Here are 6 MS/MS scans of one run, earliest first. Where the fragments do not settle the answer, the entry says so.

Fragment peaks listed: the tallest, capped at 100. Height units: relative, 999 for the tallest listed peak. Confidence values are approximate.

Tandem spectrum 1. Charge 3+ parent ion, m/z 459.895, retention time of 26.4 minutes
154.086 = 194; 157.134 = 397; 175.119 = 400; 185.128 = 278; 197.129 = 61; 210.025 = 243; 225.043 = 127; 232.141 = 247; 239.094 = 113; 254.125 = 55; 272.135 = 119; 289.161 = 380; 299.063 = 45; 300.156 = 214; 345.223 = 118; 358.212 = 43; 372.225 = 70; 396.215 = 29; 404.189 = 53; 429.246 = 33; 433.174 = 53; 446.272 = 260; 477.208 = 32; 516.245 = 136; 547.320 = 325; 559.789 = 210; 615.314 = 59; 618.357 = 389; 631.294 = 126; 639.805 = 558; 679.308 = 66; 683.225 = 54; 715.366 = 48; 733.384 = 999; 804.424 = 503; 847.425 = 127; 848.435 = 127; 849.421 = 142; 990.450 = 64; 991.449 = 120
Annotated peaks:
175.119  y1+ +R
289.161  y2+ +N
404.189  y3+ +D
848.435  y7+
559.789  y9++ +NR
639.805  y10++ +C(+57.02)
272.135  y2-NH3+
631.294  y10-NH3++
Plausible peptides:
* VC(+57.02)NRPAYLDNR (high, 85%)
* anything else (very low, 15%)
Neutral mass: 1376.663 Da

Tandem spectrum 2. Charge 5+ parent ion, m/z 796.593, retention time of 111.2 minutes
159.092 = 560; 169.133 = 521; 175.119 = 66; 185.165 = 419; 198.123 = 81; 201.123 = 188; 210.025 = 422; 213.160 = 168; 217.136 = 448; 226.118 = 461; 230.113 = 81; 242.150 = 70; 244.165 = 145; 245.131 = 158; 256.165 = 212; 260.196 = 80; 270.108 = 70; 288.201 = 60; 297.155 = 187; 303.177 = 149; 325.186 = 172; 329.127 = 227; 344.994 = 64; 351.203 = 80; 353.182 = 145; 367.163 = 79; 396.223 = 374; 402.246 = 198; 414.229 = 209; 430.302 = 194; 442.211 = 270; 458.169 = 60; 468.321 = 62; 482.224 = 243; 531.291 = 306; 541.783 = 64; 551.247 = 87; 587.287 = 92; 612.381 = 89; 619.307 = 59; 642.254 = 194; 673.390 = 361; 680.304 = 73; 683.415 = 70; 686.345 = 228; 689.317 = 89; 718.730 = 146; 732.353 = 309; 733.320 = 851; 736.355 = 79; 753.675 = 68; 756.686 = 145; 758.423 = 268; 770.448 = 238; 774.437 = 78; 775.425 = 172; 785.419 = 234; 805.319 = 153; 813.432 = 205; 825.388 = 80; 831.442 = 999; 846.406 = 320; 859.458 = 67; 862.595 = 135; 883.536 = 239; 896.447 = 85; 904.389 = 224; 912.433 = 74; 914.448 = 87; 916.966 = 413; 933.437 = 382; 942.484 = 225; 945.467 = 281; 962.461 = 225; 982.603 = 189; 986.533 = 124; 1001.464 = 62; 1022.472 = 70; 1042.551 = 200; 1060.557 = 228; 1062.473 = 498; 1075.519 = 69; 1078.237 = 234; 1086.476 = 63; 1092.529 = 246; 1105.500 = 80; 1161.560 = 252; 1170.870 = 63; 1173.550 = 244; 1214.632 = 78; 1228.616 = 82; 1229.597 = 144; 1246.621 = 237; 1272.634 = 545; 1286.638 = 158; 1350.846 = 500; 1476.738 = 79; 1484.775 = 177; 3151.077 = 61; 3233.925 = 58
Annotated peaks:
260.196  y2+ +LK
430.302  y4+ +GL
673.390  y7+ +GGE
774.437  y8+ +T
1060.557  y11+ +TQG
1246.621  y13+ +GE
213.160  b2+ +VL
1286.638  b11+
1484.775  b13+ +VV
813.432  y9-H2O+
942.484  y10-NH3+
1042.551  y11-H2O+
1228.616  y13-H2O+
1229.597  y13-NH3+
736.355  y15-H2O++
1062.473  y20-H2O++
859.458  b16-H2O++
185.165  a2+
329.127  PAC(+57.02) internal
351.203  VPPG internal
353.182  PPGT internal
442.211  LPAC(+57.02) internal
482.224  PPGTE internal
642.254  PPGTEC(+57.02) internal
732.353  PEKDYV internal
159.092  Imm-W
Plausible peptides:
* VLPAC(+57.02)LPEKDYVVPPGTEC(+57.02)YVTGWGETQGTGGEGLLK picked at isotope +1 (high, 90%)
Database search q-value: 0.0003
Protein match: Plasminogen (LOC106571394, A0A1S3MAB2)
Neutral mass: 3977.929 Da (M+1 peak)

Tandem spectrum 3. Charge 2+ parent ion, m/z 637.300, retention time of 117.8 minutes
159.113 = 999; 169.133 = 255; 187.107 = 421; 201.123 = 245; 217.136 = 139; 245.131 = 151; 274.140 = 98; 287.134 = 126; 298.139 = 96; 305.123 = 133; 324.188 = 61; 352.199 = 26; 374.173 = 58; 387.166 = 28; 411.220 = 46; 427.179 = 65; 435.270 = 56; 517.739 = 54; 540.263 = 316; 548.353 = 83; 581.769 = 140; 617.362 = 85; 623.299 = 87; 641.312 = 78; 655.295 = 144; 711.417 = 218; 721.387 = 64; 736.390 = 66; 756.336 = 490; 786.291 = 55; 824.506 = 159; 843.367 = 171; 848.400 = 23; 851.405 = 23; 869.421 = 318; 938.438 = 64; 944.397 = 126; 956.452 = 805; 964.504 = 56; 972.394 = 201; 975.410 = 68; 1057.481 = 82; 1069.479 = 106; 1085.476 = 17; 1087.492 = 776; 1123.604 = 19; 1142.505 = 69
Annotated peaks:
655.295  y6+
869.421  y8+ +LT
956.452  y9+ +S
1087.492  y10+ +M
187.107  b2+ +SV
972.394  b9+
1085.476  b10+ +L
1142.505  b11+ +G
851.405  y8-H2O+
938.438  y9-H2O+
1069.479  y10-H2O+
387.166  b4-H2O+
159.113  a2+
944.397  a9+
1057.481  a10+
201.123  SL internal
Plausible peptides:
* SVMSLTDSELGL, carrying a sodium ion in place of a proton (+21.982 Da) at an undetermined site (high, 90%)
Protein match: Leucine-rich alpha-2-glycoprotein isoform X1 (LOC106571173, A0A1S3M888)
Neutral mass: 1272.585 Da

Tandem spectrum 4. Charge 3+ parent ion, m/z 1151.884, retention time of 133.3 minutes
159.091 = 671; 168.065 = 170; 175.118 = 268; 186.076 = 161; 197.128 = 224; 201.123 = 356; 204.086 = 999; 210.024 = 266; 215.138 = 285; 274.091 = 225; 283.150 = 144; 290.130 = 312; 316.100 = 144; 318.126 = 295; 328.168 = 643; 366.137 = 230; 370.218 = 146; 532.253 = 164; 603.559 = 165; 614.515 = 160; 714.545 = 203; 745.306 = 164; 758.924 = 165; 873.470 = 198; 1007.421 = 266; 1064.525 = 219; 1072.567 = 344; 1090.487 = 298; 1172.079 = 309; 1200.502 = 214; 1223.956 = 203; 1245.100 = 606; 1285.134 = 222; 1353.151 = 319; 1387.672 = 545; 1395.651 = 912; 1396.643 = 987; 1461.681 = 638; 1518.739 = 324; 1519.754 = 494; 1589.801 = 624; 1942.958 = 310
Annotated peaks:
175.118  y1+ +R
873.470  y7+
1072.567  y9+ +AQ
1518.739  y13+
1589.801  y14+ +A
1172.079  y21++
1461.681  y26++
215.138  b2+ +LT
532.253  b4+ +MW
1387.672  y25-NH3++
197.128  b2-H2O+
328.168  b3-H2O+
159.091  Imm-W
1519.754  y13+ iso1
Plausible peptides:
* LTMWMSDVFS(+27.99)EAISTHAMSDIAQQIEEAKR (very low, 15%)
* LTMWMSDVFSEAIS(+27.99)THAMSDIAQQIEEAKR (very low, 15%)
* LTMWMSDVFSEAIST(+27.99)HAMSDIAQQIEEAKR (very low, 5%)
* anything else (moderate, 65%)
These differ only in where the modification sits.
Neutral mass: 3452.630 Da

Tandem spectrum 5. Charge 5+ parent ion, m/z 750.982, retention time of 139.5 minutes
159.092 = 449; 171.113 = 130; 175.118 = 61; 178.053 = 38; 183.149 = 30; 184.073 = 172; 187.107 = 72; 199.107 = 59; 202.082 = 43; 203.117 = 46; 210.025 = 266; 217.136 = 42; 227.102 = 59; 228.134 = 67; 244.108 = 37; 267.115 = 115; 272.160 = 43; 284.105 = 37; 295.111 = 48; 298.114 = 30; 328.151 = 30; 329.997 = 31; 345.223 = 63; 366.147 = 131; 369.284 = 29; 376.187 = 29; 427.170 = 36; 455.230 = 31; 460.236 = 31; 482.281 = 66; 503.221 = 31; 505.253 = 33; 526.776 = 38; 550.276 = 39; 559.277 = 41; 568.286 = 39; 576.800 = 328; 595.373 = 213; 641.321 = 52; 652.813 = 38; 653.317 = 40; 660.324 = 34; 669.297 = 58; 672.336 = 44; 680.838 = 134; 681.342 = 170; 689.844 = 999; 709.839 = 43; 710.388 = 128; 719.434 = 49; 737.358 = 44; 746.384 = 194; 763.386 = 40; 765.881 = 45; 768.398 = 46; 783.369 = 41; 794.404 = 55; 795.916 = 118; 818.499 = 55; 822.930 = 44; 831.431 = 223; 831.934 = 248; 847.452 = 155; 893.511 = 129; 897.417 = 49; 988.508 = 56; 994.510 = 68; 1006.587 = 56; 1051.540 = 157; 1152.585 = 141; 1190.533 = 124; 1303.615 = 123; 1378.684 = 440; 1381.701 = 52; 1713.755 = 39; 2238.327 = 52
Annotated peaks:
175.118  y1+ +R
345.223  y3+ +GL
482.281  y4+ +H
595.373  y5+ +L
710.388  y6+ +D
847.452  y7+ +H
994.510  y8+ +F
1051.540  y9+ +G
1152.585  y10+ +T
576.800  y10++
641.321  y11++ +E
1378.684  y12+ +P
689.844  y12++
460.236  y12+++
746.384  y13++ +L
795.916  y14++ +V
831.431  y15++ +A
988.508  y18++ +NSL
295.111  b2+ +M(+15.99)F
366.147  b3+ +A
1190.533  b10+
1303.615  b11+ +L
765.881  b13++ +NL
794.404  b14++ +G
568.286  y10-NH3++
680.838  y12-H2O++
681.342  y12-NH3++
822.930  y15-NH3++
267.115  a2+
171.113  GL internal
184.073  NS-H2O internal
199.107  PE-CO internal
202.082  NS internal
227.102  PE internal
228.134  LN internal
244.108  GW internal
272.160  SLA internal
328.151  PET internal
669.297  PETGFH internal
159.092  Imm-W
831.934  y15++ iso1
Plausible peptides:
* M(+15.99)FAGLSHMWLLNLGWNSLAVLPETGFHDLHGLR picked at isotope +2 (moderate, 65%)
* M(+15.99)FAGLSHMWLLN(+0.98)LGWNSLAVLPETGFHDLHGLR picked at isotope +1 (very low, 15%)
* M(+15.99)FAGLSHMWLLNLGWN(+0.98)SLAVLPETGFHDLHGLR picked at isotope +1 (very low, 15%)
A deamidated peptide is hard to tell from a heavier isotope of the unmodified one.
Protein match: Insulin-like growth factor-binding protein complex acid labile subunit (LOC106601095, A0A1S3R9S0)
Neutral mass: 3749.874 Da (M+2 peak)

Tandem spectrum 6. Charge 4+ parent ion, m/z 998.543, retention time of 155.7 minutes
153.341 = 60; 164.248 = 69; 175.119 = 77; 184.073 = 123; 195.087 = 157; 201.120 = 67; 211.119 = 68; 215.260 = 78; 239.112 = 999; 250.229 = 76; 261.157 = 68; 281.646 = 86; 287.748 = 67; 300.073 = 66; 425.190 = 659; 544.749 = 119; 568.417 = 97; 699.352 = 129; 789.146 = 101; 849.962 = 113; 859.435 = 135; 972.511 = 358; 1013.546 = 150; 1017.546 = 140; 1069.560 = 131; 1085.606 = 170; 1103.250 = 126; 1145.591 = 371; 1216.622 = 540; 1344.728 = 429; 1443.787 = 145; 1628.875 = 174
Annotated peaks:
175.119  y1+ +R
1017.546  y9+
1145.591  y11+ +GA
1216.622  y12+ +A
1344.728  y13+ +K
1443.787  y14+ +V
239.112  b2+ +TH
425.190  b3+ +W
544.749  b9++
699.352  b12-H2O++
211.119  a2+
Plausible peptides:
* THWPVSENHLLTLEATAYALLALVKAGAFEEAGPIVR picked at isotope +3 (high, 90%)
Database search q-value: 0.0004
Protein match: Complement C3 isoform X1 (LOC106564830, A0A1S3L7F1)
Neutral mass: 3990.143 Da (M+3 peak)

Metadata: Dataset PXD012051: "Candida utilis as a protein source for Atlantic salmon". The sample material stems from Salmo salar. Experimental condition: material: blood plasma. The digest was prepared with trypsin. The spectra were recorded on Q Exactive.